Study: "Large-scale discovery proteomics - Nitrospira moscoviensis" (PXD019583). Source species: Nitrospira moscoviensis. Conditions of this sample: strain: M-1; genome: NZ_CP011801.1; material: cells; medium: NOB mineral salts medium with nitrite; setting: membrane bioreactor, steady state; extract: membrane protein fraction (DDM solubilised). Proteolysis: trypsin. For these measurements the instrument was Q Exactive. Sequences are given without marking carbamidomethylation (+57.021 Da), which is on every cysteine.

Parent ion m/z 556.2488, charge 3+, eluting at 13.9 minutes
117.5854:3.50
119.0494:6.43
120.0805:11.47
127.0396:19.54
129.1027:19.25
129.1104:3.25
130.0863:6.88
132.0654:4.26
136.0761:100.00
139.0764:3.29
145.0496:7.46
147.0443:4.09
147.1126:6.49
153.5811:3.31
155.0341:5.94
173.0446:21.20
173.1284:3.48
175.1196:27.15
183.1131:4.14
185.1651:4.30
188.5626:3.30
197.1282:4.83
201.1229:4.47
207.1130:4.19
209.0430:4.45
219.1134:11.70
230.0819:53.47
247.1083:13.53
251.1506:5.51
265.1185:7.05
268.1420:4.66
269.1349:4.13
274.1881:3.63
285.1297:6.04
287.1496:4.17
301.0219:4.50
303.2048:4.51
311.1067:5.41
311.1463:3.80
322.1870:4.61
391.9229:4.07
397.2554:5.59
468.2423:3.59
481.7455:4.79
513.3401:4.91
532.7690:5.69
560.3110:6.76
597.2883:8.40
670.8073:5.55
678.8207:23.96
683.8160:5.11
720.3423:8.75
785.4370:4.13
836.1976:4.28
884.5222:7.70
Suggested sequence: YM(+15.99)YEESNRQQFR (99%)
Chemical formula: C71H103N21O24S
Monoisotopic mass: 1665.7206 Da
Precursor mass error: +2.4 ppm
Matched intensity: 39%
Cleavages seen: 6 of 11
From protein: Iron(III) dicitrate transport protein FecA (fecA, A0A0K2G9R9)
Protein positions: 444-455
Taxon: Nitrospira moscoviensis
Measured neutral mass: 1665.725 Da
Peak assignments: immonium Y (136.0761) | y1 (175.1196) | y10(2+) (678.8207) | b2-64 (247.1083) | immonium F (120.0805) | y9(2+) (597.2883) | y8(2+) (532.7690) | b2 (311.1067) | y2 (322.1870) | y7(2+) (468.2423)